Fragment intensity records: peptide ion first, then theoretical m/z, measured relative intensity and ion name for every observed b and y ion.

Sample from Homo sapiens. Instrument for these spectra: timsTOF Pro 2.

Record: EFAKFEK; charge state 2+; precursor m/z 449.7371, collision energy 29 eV
276.155/13 [y2];
277.118/13 [b2];
423.224/100 [y3];
476.250/96 [b4];
551.319/63 [y4];
622.356/48 [y5];
769.424/24 [y6]

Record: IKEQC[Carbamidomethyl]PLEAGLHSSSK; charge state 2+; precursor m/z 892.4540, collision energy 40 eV
408.209/22 [y4];
545.268/22 [y5];
659.318/100 [b5];
715.373/36 [y7];
786.410/17 [y8];
869.455/17 [b7];
1125.590/39 [y11];
1126.556/41 [b10];
1463.731/36 [b13];
1542.722/58 [y14]

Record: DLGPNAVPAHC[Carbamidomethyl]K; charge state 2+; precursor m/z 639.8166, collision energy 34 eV
307.143/55 [y2];
383.193/25 [b4];
444.202/100 [y3];
497.235/36 [b5];
515.240/20 [y4];
612.292/77 [y5];
711.361/14 [y6];
782.398/46 [y7];
896.441/22 [y8];
993.493/28 [y9];
1050.515/15 [y10]

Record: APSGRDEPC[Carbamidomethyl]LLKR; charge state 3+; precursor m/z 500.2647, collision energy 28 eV
303.214/32 [y2];
357.164/33 [b7^2+];
393.736/64 [y6^2+];
416.298/86 [y3];
469.252/24 [b5];
529.382/10 [y4];
584.279/50 [b6];
593.822/12 [y9^2+];
622.332/45 [y10^2+];
665.848/100 [y11^2+];
689.413/51 [y5];
714.375/24 [y12^2+];
786.465/22 [y6];
915.508/17 [y7];
1030.535/25 [y8]